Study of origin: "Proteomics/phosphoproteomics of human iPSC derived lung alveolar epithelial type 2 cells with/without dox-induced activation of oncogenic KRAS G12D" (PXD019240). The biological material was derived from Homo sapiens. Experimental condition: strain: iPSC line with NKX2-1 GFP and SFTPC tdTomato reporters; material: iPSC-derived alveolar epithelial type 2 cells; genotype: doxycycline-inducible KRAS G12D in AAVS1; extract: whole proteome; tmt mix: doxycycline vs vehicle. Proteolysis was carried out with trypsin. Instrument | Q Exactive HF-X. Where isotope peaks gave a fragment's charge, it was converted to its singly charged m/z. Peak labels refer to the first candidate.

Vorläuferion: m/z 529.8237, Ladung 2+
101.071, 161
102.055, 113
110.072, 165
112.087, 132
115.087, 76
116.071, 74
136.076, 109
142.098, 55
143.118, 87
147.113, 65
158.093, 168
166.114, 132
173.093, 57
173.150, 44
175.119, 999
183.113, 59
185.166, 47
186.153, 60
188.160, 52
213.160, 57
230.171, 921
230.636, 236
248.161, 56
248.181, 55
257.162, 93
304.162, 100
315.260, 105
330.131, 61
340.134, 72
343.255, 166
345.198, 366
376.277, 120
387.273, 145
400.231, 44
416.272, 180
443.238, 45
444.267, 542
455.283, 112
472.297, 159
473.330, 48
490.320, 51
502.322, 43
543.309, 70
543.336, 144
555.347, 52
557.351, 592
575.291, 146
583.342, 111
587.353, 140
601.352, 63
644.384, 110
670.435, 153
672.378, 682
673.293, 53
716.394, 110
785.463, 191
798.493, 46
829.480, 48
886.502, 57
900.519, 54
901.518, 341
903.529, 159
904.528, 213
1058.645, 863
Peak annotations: 175.12 is y1 +R | 387.27 is y3 +IV | 587.35 is y5 +AE | 716.39 is y6 +E | 343.26 is b1 +(tmt)-I | 472.30 is b2 +E | 543.34 is b3 +A | 672.38 is b4 +E | 785.46 is b5 +I | 158.09 is y1-NH3 | 257.16 is y2-NH3 | 315.26 is a1 | 644.38 is a4 | 1058.65 is precursor | 330.13 is internal EAE | 102.06 is imm(E) | 112.09 is imm(R-NH3) | 230.17 is intact tag
Potential peptides:
1. (tmt)-IEAEIVR (prob. 99%)
Modifications: a TMT 6/10/11-plex tag on the N-terminus
Formula: C44[13C]4H84N11[15N]O14
Intensity explained: 49%
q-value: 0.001
Measured neutral mass: 1057.633 Da
Residues whose order the peaks leave open: none